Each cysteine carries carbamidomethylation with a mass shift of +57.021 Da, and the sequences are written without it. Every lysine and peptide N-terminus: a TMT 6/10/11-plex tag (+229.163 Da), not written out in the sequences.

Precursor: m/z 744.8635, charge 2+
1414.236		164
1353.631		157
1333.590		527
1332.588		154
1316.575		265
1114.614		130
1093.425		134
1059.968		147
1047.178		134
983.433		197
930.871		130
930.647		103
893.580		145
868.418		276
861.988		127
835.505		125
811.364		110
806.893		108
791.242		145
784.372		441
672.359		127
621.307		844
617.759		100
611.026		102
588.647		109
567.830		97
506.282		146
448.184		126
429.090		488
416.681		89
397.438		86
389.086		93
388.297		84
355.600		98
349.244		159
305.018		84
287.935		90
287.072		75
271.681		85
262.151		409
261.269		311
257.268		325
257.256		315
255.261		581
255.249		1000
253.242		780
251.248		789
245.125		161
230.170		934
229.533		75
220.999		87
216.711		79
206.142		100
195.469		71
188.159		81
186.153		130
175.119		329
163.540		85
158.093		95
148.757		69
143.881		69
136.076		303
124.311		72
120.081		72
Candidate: FEDYLNSESR (confidence 98%)
Molecular formula: C62[13C]4H98N15[15N]O23
Error: +2.0 ppm
Share of listed intensity explained: 30%
Cleavages seen: 5 of 9
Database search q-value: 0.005
Precursor neutral mass: 1487.712 Da
Stretches of unproven order: F1-E2, L5-E8
Fragment ions: {"whole tag": 230.170, "b3": 621.307, "b4": 784.372, "y2": 262.151, "y1": 175.119, "immonium Y": 136.076, "y7": 868.418, "y2-NH3": 245.125, "a1": 349.244, "b2": 506.282, "y1-NH3": 158.093, "immonium F": 120.081}

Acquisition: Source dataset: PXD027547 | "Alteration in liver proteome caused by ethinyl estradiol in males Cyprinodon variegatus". The sample comes from Cyprinodon variegatus. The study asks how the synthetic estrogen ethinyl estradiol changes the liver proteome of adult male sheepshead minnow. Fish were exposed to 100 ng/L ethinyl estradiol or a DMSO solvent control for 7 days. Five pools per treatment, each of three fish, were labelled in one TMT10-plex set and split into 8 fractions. The sample: run type: fraction series; material: liver; sex: male; TMT mix: 5 ethinyl estradiol 100 ng/L pools and 5 solvent control (DMSO) pools; time: 7 days exposure. Enzyme: trypsin. Run on LTQ Orbitrap Elite.